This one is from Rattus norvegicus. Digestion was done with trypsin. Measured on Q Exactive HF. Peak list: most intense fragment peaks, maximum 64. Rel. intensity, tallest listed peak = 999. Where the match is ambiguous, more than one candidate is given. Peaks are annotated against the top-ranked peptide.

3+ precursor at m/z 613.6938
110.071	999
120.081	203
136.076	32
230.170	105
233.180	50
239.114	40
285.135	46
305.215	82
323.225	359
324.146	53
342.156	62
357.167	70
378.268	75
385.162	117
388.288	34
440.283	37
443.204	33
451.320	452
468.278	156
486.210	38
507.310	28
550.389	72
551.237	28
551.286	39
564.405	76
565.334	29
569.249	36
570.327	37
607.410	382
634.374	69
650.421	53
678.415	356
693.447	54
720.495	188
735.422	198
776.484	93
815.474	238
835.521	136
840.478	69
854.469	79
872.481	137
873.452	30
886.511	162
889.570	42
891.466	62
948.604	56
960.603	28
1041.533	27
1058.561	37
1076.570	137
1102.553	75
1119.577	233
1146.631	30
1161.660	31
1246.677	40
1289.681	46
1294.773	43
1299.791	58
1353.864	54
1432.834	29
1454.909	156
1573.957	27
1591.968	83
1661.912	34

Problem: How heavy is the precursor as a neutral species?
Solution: Applying (m/z − 1.00728) × 3 yields 1838.060 Da.

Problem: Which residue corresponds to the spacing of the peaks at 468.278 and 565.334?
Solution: Gap 97.056: proline (P), residue mass 97.053.

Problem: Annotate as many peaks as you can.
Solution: 451.320: y1 | 564.405: y2 | 693.447: y3 | 840.478: y4 | 1161.660: y7 | 468.278: b1 | 565.334: b2 | 678.415: b3 | 815.474: b4 | 886.511: b5 | 1146.631: b7 | 776.484: y4-CH4SO | 889.570: y5-CH4SO | 960.603: y6-CH4SO | 440.283: a1 | 650.421: a3 | 110.071: Imm-H | 136.076: Imm-Y | 305.215: whole tag

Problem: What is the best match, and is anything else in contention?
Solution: (+304.21)-YPLHAIM(+15.99)EIK(+304.21)
Confidence: 99%